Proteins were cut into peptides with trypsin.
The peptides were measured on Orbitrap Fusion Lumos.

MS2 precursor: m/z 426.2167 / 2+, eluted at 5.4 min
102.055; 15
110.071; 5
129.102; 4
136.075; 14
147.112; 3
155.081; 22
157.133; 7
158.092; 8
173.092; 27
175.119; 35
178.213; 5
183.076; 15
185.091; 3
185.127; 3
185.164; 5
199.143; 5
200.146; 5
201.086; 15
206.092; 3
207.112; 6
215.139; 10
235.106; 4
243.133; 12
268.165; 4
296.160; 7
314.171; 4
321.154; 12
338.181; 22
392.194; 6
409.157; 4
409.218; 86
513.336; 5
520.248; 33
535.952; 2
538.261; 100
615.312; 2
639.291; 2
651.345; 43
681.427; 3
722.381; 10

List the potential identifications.
EALEAYR
How sure: 99%

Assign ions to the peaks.
a1 102.06
immonium Y 136.08
internal-AL-28 157.13
y1-17 158.09
a2 173.09
y1 175.12
b2-18 183.08
internal-AL 185.13
b2 201.09
internal-AY-28 207.11
internal-LE-28 215.14
internal-AY 235.11
internal-LE 243.13
b3-18 296.16
b3 314.17
y2-17 321.15
y2 338.18
y3-17 392.19
y3 409.22
y4-18 520.25
y4 538.26
y5 651.35
y6 722.38

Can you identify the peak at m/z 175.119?
m/z 175.119 corresponds to y1, i.e. the last residue (R), charge 1+.